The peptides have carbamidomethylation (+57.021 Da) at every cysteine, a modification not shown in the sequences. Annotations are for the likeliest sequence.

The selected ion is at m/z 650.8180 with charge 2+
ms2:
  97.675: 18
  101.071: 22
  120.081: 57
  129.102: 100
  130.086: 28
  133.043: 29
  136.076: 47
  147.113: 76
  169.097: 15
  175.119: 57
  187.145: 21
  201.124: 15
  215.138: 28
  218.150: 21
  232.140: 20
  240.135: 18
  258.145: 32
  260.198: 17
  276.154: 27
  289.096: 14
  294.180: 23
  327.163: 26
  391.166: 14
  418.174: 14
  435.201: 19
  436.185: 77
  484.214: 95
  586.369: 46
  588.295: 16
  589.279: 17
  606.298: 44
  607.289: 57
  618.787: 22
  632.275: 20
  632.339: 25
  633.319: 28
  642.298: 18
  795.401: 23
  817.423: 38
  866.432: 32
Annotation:
101.071	imm(Q)
129.102	y1-H2O
130.086	y1-NH3
133.043	imm(C(cam))
147.113	y1
258.145	y2-NH3
418.174	y3-NH3
435.201	y3
484.214	b4
795.401	b7
817.423	y7
866.432	b8
Proposed sequence: [+26.0157]-RGEDPTIACQK
How sure: 35%
Also possible: n/a
Precursor neutral mass: 1299.621 Da

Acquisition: This sample is of Homo sapiens origin. Conditions of this sample: material: dental calculus (archaeological). The digestion used trypsin. Fragmentation was carried out by HCD, with Q Exactive Plus as the instrument.